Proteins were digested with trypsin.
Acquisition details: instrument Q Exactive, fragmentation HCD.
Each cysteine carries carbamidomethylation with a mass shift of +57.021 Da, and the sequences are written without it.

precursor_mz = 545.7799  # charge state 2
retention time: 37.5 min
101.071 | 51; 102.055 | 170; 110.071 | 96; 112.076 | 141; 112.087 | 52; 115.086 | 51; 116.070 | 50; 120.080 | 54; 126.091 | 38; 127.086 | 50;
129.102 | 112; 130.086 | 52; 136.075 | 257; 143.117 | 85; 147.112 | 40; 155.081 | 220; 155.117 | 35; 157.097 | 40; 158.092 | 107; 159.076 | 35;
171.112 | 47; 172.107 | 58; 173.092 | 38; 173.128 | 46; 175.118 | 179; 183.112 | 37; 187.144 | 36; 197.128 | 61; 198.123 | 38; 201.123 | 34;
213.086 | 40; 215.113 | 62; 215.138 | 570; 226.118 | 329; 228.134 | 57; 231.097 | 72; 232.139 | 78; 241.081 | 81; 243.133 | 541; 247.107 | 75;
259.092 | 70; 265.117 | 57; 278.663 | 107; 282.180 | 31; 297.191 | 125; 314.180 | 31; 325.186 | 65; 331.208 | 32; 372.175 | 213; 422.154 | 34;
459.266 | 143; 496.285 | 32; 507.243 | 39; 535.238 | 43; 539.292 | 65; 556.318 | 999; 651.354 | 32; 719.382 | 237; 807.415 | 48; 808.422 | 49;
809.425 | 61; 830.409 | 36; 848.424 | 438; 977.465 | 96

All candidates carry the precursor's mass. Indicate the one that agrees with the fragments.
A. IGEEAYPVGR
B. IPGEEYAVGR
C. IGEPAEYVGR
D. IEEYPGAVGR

It is D, IEEYPGAVGR. Matched b and y ions: 5 for A, 4 for B, 5 for C and 12 for D.

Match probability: 0.99
Interpreted peaks: 556.318 (y6), 215.138 (a2), 243.133 (b2), 848.424 (y8), 226.118 (internal-PGA), 136.075 (immonium Y), 719.382 (y7), 155.081 (internal-PG), 372.175 (b3), 175.118 (y1), 102.055 (immonium E), 459.266 (y5), 129.102 (internal-VG-CO), 158.092 (y1-NH3), 278.663 (y6 2+), 977.465 (y9), 143.117 (internal-AV-CO), 241.081 (internal-EE-H2O), 232.139 (y2), 231.097 (internal-EE-CO), 259.092 (internal-EE), 539.292 (y6-NH3), 325.186 (internal-PGAV), 215.113 (y2-NH3), 228.134 (internal-GAV), 112.087 (immonium R-NH3), 127.086 (internal-PG-CO), 171.112 (internal-AV), 535.238 (b4), 157.097 (internal-VG), 507.243 (a4), 830.409 (y8-H2O), 422.154 (internal-EEY), 331.208 (y3), 314.180 (y3-NH3)